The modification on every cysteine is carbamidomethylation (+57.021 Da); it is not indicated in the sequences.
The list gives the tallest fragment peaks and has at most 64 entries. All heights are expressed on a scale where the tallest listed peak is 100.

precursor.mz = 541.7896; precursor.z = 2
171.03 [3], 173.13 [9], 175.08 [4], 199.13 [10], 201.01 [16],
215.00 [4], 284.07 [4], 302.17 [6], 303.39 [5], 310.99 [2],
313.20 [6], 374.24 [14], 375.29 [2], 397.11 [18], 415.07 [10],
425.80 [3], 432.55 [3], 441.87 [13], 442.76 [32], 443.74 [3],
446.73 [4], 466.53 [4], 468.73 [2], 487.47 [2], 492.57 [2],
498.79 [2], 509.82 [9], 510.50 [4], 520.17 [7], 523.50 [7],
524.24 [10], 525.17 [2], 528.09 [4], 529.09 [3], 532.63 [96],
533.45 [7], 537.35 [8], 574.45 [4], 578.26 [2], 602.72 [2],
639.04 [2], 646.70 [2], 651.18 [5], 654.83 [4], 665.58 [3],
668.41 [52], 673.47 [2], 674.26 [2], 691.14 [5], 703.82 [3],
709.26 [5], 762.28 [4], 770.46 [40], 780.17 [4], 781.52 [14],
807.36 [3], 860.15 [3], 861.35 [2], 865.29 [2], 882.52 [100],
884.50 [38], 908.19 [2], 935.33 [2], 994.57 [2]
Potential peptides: {"TVTIMYAQR": 0.99}
Formula: C47H79N13O14S | Error: +5.2 ppm | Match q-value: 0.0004 | Source protein: Copper amine oxidase-like N-terminal domain-containing protein (CLNEO_01590, A0A136WHZ4) | Neutral mass: 1081.565 Da
Ions assigned: 173.13 (a2), 175.08 (y1), 201.01 (b2), 284.07 (b3-18), 302.17 (b3), 374.24 (y3), 375.29 (y3+i), 397.11 (b4-18), 415.07 (b4), 441.87 (y7^2), 532.63 (parent-18^2), 537.35 (y4), 668.41 (y5), 709.26 (b6), 781.52 (y6), 882.52 (y7)

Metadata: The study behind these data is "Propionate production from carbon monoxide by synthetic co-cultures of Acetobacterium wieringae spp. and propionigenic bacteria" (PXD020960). The study's record names Acetobacterium wieringae and Anaerotignum neopropionicum DSM 3847. Sample conditions: strain: Acetobacterium wieringae strain JM + Anaerotignum neopropionicum DSM 3847; material: cell pellet; treatment: carbon monoxide with 20 mM acetate; medium: basal medium with 1 mM formate, 0.1 g/L yeast extract, 20 mM acetate, CO/N2/CO2 (50:30:20) headspace; time: day 15; extract: SDS lysate, in-gel trypsin digest; fraction: gel slice 2. Protease used: trypsin. The instrument in this experiment was LTQ Orbitrap; ions were fragmented by CID. Fragment tolerance: 0.5 m/z.